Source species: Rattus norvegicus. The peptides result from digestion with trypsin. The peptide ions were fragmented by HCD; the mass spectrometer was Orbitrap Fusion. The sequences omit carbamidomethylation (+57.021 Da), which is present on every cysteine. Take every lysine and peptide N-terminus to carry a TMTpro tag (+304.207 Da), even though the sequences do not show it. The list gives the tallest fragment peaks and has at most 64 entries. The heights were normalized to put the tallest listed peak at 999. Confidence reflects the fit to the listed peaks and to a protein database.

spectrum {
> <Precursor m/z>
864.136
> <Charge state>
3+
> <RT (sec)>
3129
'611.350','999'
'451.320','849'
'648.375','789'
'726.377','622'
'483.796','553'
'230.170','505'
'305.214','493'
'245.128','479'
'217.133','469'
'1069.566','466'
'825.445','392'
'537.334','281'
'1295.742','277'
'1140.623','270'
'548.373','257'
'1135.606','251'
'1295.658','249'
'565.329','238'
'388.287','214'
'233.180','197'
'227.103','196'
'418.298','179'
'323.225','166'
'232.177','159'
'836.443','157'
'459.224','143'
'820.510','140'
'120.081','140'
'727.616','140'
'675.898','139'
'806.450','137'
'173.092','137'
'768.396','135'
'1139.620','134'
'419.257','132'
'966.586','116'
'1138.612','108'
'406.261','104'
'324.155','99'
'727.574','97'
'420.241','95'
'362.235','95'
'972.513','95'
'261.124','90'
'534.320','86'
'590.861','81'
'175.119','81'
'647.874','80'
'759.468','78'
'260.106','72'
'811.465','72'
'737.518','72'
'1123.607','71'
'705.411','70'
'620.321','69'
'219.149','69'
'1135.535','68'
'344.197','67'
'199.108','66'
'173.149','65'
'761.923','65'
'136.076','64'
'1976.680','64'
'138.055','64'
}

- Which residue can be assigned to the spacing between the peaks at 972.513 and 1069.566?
  The residue mass of proline (P) is 97.053, which matches the gap of 97.053.

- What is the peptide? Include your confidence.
  KNDTLDPEPFVDCK (almost certain, 99%)

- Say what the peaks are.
  120.081: Imm-F
199.108: int PE-CO
217.133: int PF-CO
227.103: int PE
245.128: int PF
305.214: intact tag
324.155: int PEP
344.197: int PFV
451.320: y_1
459.224: int PFVD
483.796: b_3^2+
534.320: b_4^2+
590.861: b_5^2+
611.350: y_2
648.375: b_6^2+
726.377: y_3
737.518: b_1
825.445: y_4
966.586: b_3
972.513: y_5
1069.566: y_6
1295.658: y_8
1295.742: b_6

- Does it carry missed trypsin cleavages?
  1, C-terminal to K1.

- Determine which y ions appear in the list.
  y1, y2, y3, y4, y5, y6 and y8.

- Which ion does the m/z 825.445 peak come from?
  The ion y_4 accounts for m/z 825.445: the last 4 residues (VDCK), charge 1+.

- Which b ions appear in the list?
  b1, b3, b4, b5 and b6.